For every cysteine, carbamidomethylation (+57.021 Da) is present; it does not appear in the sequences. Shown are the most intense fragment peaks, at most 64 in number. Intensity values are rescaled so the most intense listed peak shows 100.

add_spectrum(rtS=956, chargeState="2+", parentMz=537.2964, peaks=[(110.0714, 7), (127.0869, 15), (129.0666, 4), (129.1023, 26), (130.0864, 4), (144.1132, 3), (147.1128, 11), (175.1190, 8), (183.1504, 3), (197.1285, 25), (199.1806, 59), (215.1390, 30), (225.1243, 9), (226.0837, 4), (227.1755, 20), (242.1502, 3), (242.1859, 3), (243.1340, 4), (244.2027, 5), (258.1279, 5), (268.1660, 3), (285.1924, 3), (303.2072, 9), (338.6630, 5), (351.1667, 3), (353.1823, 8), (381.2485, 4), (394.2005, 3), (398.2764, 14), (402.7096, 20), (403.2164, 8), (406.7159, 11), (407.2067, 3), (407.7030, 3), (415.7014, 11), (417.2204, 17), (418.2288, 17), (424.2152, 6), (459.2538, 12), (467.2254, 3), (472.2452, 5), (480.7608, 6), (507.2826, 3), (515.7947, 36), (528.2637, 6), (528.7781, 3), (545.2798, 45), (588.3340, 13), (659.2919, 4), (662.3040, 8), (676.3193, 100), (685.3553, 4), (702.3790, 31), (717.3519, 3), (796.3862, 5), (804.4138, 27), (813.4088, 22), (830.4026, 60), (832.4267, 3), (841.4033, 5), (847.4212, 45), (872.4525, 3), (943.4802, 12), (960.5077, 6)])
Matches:
1. LLK[Carbamyl]MQNQR: probable, 90%
Chemical formula: C44H80N16O13S
Mass error: -2.7 ppm
Share of listed intensity explained: 43%
Backbone bonds with an ion: 6 of 7
Assignments: [(175.1190, "y1"), (199.1806, "a2"), (227.1755, "b2"), (285.1924, "int LK[Carbamyl]"), (338.6630, "y5++"), (381.2485, "b3-NH3"), (398.2764, "b3"), (415.7014, "y6-NH3++"), (417.2204, "y3"), (424.2152, "y6++"), (472.2452, "y7-NH3++"), (480.7608, "y7++"), (545.2798, "y4"), (659.2919, "y5-NH3"), (676.3193, "y5"), (847.4212, "y6"), (943.4802, "y7-NH3"), (960.5077, "y7")]

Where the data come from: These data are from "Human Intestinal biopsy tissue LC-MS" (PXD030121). The sample was prepared from Homo sapiens. Sample details: material: colon biopsy tissue; clinical group: severe ulcerative colitis; treatment: none (no infliximab history). The proteins were cleaved with trypsin. Instrument and fragmentation method: Orbitrap Exploris 480, HCD.